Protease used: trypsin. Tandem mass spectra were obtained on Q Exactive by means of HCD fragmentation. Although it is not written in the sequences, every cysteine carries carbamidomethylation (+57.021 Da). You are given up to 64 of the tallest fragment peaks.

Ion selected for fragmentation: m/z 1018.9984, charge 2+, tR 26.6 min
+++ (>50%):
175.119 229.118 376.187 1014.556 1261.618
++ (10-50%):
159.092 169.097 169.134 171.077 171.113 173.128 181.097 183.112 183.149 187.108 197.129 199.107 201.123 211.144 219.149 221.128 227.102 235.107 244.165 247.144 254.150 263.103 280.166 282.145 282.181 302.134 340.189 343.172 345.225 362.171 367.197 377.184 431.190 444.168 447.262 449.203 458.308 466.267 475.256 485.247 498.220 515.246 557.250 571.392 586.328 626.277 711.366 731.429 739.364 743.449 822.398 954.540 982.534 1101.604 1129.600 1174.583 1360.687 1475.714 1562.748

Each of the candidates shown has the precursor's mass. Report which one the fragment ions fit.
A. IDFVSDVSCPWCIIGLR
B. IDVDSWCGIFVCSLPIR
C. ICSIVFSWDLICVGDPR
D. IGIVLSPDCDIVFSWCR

(A)

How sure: confident
Annotation: 1014.556 is y8 | 1261.618 is y10 | 229.118 is b2 | 376.187 is b3 | 175.119 is y1 | 345.225 is y3 | 1562.748 is y13 | 1174.583 is y9 | 219.149 is internal FV-CO | 263.103 is internal DF | 1360.687 is y11 | 159.092 is imm(W) | 201.123 is a2 | 458.308 is y4 | 1475.714 is y12 | 302.134 is internal VSD | 247.144 is internal FV | 187.108 is internal VS | 444.168 is internal CPW | 235.107 is internal DF-CO | 362.171 is internal DFV | 731.429 is y6 | 169.097 is internal VS-H2O | 571.392 is y5 | 449.203 is internal DFVS | 447.262 is a4 | 822.398 is y14-H2O 2+ | 171.113 is internal IG | 475.256 is b4 | 557.250 is internal PWCI